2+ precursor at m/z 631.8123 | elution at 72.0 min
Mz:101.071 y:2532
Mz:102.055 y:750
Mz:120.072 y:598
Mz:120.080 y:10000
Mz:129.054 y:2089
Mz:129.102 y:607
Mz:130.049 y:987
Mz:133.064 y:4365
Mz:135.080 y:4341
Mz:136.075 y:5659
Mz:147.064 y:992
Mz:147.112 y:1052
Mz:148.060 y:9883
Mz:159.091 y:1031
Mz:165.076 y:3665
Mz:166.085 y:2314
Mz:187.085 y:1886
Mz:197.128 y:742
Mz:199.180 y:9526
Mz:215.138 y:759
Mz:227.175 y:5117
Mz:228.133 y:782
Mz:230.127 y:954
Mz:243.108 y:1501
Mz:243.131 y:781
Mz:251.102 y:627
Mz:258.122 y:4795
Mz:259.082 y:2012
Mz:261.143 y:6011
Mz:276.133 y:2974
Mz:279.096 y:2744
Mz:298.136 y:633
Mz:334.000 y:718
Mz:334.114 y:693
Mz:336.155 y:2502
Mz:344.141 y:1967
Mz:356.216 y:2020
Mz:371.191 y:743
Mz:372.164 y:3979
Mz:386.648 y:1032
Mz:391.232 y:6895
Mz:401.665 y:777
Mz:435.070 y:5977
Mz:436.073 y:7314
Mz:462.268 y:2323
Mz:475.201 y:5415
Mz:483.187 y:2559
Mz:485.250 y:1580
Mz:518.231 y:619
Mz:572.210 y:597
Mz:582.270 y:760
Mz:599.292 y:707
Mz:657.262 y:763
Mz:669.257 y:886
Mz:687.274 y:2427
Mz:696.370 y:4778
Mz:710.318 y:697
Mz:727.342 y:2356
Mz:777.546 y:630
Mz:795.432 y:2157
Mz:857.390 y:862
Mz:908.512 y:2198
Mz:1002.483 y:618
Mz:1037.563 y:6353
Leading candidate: AWNLNQFQIE, very strong, 99%
Molecular formula: C58H83N15O17; Calculated monoisotopic mass: 1261.6091 Da; Precursor error: +0.7 ppm; Explained intensity: 30%; Cleavages seen: 7 of 9; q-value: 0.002; From protein: Small ribosomal subunit protein RACK1 (ASC1, P38011); Position in protein: 180-189; Measured neutral mass: 1261.610 Da; Specificity: one end was not made by the enzyme; Residues the ladder does not order: A1-W2, F7-Q8
Peaks accounted for: 101.07 is immonium Q, 102.06 is immonium E, 120.08 is immonium F, 130.05 is y(1)-H2O, 148.06 is y(1), 159.09 is immonium W, 230.13 is a(2), 243.13 is y(2)-H2O, 258.12 is b(2), 261.14 is y(2), 371.19 is y(3)-H2O, 372.16 is b(3), 485.25 is b(4), 518.23 is internal-NQFQ, 582.27 is b(5)-NH3, 599.29 is b(5), 710.32 is b(6)-NH3, 727.34 is b(6), 857.39 is b(7)-NH3, 1002.48 is b(8)

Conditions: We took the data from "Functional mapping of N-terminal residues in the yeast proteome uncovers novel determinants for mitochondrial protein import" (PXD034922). Sampled organism(s): Saccharomyces cerevisiae. IgG affinity purification of protein A-tagged NAT subunits with ribosomes; overnight trypsin digestion; nanoLC C18 50 cm column, 98 min gradient; Q Exactive Plus, positive mode, Top20 data-dependent HCD. Conditions of this sample: strain: BY4741; material: cells; genotype: ARD1-protein A tagged; treatment: bait Ard1p (NatA); extract: IgG affinity purification of translating ribosomes (sel-TRAP). Digestion was done with trypsin. Fragmentation | HCD.